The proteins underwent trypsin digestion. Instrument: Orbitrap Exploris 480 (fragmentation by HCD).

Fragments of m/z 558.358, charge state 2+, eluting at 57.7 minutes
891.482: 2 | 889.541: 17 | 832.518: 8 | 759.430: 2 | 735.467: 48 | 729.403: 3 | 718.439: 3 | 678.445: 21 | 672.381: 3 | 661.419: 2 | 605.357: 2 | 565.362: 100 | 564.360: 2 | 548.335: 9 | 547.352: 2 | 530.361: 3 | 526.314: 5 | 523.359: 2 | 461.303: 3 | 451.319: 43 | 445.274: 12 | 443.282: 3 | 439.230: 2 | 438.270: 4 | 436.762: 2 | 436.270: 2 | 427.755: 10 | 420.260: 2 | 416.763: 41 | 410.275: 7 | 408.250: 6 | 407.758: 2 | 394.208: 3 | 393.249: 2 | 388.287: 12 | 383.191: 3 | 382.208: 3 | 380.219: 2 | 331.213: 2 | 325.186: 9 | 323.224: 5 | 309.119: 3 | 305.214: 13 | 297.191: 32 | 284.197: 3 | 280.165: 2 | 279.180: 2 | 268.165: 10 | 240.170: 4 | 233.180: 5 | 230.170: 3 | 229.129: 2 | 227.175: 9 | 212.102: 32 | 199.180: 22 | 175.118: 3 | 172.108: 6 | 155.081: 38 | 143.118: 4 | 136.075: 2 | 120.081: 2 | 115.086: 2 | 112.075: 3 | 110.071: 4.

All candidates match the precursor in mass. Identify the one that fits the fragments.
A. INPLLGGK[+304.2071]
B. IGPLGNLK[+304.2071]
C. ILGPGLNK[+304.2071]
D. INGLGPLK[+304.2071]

(C)
Compare the matched b and y ions: 5 for A, 5 for B, 11 for C and 1 for D.

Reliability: 0.99
Interpreted peaks: 155.081 is internal GP; 199.180 is a2; 212.102 is internal GPG; 227.175 is b2; 268.165 is internal LGP; 284.197 is b3; 305.214 is whole tag; 325.186 is internal LGPG; 382.208 is internal PGLN; 408.250 is y5-NH3++; 410.275 is a5; 416.763 is y5++; 420.260 is b5-H2O; 436.762 is y6-NH3++; 438.270 is b5; 445.274 is y6++; 451.319 is y1; 547.352 is y2-H2O; 548.335 is y2-NH3; 565.362 is y2; 661.419 is y3-NH3; 678.445 is y3; 718.439 is y4-NH3; 735.467 is y4; 832.518 is y5; 889.541 is y6